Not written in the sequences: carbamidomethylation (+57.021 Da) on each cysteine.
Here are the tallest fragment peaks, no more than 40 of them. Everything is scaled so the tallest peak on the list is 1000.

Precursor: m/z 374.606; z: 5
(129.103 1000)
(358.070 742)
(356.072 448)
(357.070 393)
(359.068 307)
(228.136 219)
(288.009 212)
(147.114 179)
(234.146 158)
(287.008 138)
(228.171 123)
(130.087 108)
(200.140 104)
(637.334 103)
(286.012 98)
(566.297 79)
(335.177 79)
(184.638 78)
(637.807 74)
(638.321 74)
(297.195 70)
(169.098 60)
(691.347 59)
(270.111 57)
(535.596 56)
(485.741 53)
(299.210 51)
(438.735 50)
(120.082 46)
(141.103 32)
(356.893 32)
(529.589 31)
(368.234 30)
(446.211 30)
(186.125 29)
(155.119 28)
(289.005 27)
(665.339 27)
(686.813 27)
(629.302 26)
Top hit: VKAPAKPGDEGKVEQGMK
Reliability: 0.90
Mods: none
Elemental formula: C80H137N23O26S
Monoisotopic mass: 1867.9826 Da
Share of listed intensity explained: 33%
Protein: Pleckstrin homology domain-containing family G member 5 (PLEKHG5, O94827)
Residues: 145-162
Residues the ladder does not order: V1-K2, P4-K6, P7-E10, G11-K12, V13-Q15, G16-M17
Assigned peaks:
129.103 y(1)-H2O
130.087 y(1)-NH3
141.103 b(3)-H2O^2
147.114 y(1)
228.171 b(2)
299.210 b(3)
335.177 y(3)
438.735 y(8)^2
446.211 y(4)-NH3
629.302 y(12)-NH3^2
637.807 y(12)^2
691.347 y(6)

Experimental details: The sample under study is from Homo sapiens. Digested with trypsin. Fragmentation used: HCD.